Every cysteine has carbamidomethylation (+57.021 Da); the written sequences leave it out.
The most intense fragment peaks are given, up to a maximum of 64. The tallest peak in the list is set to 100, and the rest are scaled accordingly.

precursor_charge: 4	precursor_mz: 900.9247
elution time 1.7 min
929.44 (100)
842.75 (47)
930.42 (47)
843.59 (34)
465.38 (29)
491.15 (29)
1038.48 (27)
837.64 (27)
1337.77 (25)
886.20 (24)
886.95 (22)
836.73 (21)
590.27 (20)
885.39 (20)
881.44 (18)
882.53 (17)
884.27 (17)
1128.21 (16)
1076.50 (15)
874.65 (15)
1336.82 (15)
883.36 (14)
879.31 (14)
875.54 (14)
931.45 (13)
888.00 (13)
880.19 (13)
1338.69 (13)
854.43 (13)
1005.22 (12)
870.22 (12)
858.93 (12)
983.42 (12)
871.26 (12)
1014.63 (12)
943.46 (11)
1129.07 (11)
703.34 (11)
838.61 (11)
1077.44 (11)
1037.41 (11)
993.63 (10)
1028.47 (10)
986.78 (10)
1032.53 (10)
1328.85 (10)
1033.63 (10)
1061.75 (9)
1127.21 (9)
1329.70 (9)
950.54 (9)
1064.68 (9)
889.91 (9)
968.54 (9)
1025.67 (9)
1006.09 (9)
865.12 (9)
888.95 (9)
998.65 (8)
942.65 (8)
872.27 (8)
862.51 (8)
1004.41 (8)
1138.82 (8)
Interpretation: not identified

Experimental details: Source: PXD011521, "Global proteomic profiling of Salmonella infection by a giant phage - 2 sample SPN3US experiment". The digesting enzyme was trypsin. Instrument of acquisition: LTQ Orbitrap Velos. MS2 resolution: low (0.5 m/z tolerance).